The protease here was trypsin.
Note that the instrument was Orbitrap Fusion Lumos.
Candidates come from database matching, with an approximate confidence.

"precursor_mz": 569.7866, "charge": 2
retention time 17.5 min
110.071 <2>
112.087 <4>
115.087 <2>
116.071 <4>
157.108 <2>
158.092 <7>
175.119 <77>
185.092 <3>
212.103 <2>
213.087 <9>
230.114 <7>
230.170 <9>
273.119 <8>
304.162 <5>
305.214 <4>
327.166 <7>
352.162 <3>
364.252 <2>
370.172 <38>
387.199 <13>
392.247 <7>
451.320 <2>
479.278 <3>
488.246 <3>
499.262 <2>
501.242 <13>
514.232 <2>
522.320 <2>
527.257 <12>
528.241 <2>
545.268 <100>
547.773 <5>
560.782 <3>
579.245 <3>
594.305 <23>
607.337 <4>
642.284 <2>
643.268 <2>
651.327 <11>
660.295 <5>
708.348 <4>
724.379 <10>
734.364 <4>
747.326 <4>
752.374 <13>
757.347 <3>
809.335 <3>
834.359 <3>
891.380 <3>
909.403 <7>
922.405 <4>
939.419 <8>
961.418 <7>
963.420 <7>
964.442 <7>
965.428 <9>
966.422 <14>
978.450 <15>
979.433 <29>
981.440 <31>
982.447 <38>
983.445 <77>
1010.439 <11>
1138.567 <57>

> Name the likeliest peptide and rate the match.
(tmtpro)-SSDGTPDR (high)

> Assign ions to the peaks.
175.119 (y1 +R), 387.199 (y3 +PD), 488.246 (y4 +T), 545.268 (y5 +G), 660.295 (y6 +D), 747.326 (y7 +S), 392.247 (b1 +(tmtpro)-S), 479.278 (b2 +S), 594.305 (b3 +D), 651.327 (b4 +G), 752.374 (b5 +T), 157.108 (y1-H2O), 158.092 (y1-NH3), 273.119 (y2-NH3), 370.172 (y3-NH3), 527.257 (y5-H2O), 528.241 (y5-NH3), 642.284 (y6-H2O), 643.268 (y6-NH3), 734.364 (b5-H2O), 364.252 (a1), 724.379 (a5), 560.782 (p-H2O++), 1138.567 (p), 185.092 (internal PD-CO), 213.087 (internal PD), 112.087 (R-NH3 immonium), 305.214 (whole tag)

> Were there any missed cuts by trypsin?
No missed cleavages.

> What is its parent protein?
Transient receptor potential cation channel subfamily V member 4 (Trpv4, Q9EPK8), residues 767 to 774.

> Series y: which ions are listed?
y1, y3, y4, y5, y6 and y7.

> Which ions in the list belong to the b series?
b1, b2, b3, b4 and b5.